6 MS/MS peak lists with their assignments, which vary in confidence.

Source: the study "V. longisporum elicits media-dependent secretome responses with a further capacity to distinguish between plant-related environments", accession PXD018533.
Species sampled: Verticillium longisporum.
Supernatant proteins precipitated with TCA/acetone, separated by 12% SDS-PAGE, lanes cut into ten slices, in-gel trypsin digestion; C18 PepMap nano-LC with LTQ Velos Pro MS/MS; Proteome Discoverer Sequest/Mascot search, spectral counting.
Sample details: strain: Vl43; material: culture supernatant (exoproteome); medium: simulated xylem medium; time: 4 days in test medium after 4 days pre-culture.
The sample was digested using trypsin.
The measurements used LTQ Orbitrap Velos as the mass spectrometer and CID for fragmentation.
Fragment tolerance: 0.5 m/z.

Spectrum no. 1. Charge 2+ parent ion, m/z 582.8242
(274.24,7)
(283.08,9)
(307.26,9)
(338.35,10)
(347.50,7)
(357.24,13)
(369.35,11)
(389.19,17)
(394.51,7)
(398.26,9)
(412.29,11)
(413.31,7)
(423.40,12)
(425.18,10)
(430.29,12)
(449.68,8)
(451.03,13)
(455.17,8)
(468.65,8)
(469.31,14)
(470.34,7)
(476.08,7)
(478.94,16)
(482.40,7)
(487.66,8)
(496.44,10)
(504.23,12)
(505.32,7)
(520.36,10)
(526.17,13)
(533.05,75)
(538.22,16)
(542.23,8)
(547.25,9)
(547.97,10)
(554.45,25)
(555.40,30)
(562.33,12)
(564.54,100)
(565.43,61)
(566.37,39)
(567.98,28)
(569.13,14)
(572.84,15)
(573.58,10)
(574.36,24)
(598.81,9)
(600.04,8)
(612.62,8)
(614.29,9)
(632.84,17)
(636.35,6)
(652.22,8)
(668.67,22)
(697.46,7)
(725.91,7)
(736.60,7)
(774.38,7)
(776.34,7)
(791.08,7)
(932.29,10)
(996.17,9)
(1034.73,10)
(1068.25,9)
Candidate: none found

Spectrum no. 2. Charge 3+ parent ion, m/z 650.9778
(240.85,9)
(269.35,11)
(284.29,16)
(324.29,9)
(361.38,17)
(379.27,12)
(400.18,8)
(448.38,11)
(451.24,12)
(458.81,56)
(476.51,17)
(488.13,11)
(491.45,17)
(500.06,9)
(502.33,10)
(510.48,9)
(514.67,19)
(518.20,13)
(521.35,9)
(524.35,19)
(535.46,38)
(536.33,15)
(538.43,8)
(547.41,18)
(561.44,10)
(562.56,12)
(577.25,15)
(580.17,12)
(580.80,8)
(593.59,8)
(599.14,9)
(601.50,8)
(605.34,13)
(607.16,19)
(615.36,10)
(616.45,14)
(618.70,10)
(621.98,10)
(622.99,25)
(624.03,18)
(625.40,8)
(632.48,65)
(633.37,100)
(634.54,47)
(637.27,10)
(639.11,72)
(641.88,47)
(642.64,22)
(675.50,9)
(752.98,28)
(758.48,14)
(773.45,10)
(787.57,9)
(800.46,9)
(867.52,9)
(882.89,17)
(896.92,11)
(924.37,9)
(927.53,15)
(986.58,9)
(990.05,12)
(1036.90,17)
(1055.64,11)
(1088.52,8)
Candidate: unidentified

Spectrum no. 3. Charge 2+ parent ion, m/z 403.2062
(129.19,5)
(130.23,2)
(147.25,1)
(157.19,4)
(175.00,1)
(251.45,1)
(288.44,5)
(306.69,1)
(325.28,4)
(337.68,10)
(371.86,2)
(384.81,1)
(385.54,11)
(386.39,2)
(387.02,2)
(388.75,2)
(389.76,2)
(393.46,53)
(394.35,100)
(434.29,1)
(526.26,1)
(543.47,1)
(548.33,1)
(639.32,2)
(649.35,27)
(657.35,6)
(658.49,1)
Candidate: GVTNSAEK (70%)
Explained peaks: 157.19 b2; 325.28 y6^2; 394.35 parent-H2O^2; 649.35 y6

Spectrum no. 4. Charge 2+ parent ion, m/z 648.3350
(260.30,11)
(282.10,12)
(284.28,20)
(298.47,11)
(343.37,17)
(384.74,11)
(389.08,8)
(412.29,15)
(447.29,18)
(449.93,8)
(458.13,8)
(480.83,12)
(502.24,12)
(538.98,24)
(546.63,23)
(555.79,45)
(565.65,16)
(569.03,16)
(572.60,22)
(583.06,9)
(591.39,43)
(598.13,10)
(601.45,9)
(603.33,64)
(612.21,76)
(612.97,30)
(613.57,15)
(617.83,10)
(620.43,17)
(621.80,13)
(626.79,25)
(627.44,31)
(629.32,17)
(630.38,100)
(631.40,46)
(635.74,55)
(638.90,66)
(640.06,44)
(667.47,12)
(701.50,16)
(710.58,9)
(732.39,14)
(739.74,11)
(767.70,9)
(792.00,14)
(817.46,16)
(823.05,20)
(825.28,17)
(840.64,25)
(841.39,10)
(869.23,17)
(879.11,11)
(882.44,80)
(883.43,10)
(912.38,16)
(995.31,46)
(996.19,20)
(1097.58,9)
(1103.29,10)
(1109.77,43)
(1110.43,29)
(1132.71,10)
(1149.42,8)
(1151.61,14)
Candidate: WNIDTTAAYLK (75%)
Explained peaks: 260.30 y2; 284.28 b2-NH3; 555.79 y10^2; 612.21 b5-H2O; 630.38 b5; 631.40 b5 isotope; 638.90 parent-H2O^2; 882.44 y8; 883.43 y8 isotope; 995.31 y9; 996.19 y9 isotope; 1109.77 y10; 1149.42 b10

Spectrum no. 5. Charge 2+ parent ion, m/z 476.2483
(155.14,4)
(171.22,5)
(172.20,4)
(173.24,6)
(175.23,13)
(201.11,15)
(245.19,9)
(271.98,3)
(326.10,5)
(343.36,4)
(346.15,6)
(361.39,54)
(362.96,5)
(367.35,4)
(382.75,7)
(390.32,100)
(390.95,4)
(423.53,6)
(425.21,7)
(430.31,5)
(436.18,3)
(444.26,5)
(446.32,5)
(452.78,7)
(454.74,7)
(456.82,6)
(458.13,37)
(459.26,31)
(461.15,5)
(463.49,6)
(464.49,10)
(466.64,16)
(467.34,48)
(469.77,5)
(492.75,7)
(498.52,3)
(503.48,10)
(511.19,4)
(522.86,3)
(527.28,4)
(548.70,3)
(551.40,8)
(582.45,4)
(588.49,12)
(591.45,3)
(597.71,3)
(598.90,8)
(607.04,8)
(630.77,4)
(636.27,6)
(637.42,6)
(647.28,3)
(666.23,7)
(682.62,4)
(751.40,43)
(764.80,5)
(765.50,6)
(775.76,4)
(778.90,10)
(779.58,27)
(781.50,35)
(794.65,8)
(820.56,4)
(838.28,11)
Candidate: AVDYLNTR (45%)
Explained peaks: 171.22 b2; 175.23 y1; 390.32 y3; 467.34 parent-H2O^2; 503.48 y4; 781.50 y6

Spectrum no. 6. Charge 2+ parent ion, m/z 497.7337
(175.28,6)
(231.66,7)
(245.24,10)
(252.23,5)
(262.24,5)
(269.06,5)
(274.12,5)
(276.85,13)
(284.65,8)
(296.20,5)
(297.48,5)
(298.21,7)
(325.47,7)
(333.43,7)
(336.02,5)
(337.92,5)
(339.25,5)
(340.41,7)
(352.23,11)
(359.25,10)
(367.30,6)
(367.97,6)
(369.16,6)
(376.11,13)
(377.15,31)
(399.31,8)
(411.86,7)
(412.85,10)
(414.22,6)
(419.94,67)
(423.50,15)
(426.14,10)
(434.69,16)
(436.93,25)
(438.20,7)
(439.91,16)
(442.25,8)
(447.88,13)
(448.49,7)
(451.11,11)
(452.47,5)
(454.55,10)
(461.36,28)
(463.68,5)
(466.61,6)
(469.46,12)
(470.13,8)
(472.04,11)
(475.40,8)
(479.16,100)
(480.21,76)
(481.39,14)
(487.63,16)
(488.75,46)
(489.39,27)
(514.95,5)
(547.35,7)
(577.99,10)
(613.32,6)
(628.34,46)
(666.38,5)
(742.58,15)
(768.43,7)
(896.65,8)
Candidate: no peptide assigned